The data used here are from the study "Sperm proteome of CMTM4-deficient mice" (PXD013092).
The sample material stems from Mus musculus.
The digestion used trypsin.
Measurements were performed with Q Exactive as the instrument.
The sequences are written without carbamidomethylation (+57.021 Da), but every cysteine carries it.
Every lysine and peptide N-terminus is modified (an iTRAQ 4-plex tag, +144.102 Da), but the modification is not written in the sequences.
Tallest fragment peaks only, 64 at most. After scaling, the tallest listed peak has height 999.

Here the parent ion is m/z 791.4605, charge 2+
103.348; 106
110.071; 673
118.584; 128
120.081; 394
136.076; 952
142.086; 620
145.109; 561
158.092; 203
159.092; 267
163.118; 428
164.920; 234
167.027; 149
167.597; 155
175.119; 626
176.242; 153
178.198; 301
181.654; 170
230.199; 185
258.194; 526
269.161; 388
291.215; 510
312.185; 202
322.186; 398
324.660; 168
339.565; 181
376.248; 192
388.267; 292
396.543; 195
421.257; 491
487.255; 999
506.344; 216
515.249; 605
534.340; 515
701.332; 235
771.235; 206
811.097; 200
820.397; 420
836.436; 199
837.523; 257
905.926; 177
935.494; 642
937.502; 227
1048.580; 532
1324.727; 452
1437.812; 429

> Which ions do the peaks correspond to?
175.119 = y1, 322.186 = y2, 935.494 = y8, 1048.580 = y9, 1324.727 = y11, 258.194 = b1, 421.257 = b2, 534.340 = b3, 158.092 = y1-NH3, 230.199 = a1, 506.344 = a3, 120.081 = F immonium, 136.076 = Y immonium, 145.109 = cleaved tag

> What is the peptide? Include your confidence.
1) LYLLVQGISEFR: 99%

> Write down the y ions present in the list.
y1, y2, y8, y9 and y11.

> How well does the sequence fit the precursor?
Computed m/z 791.4597, giving +1.0 ppm error.

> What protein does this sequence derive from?
Arrestin domain-containing protein 5 (Arrdc5, Q497K5), residues 136 to 147.

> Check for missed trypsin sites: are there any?
None were missed.